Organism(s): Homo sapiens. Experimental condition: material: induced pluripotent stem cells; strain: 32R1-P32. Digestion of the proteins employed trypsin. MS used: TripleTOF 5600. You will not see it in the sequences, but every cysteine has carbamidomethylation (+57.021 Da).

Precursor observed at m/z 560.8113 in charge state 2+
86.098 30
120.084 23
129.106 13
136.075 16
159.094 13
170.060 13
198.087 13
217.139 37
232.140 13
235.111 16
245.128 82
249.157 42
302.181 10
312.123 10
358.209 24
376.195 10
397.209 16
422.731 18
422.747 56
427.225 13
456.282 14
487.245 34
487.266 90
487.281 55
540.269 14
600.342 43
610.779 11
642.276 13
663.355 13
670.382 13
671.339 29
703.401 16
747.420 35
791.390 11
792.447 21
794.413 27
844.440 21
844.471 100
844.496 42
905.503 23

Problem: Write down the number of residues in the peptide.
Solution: It contains 10 residues.

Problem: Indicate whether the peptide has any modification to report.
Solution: No modification to report.

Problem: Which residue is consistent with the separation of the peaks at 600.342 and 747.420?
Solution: A difference of 147.078 is observed; it matches phenylalanine (F), residue mass 147.068.

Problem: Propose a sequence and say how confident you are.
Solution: YIPFLPGTGR
Reliability: 99%
Could also be: none

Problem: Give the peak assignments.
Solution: 86.098 -> immonium L/I, 136.075 -> immonium Y, 232.140 -> y_2, 249.157 -> a_2, 422.731 -> y_8^2, 487.266 -> y_5, 600.342 -> y_6, 747.420 -> y_7, 844.471 -> y_8

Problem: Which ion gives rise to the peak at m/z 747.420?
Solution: For m/z 747.420, the assignment is y_7: the last 7 residues (FLPGTGR), charge 1+.

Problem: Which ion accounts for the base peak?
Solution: m/z 844.471 is identified as y_8, representing the last 8 residues (PFLPGTGR), charge 1+.

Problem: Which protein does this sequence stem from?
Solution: Cingulin-like protein 1 (CGNL1, Q0VF96), residues 334 to 343.

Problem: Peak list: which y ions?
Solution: y2, y5, y6, y7 and y8.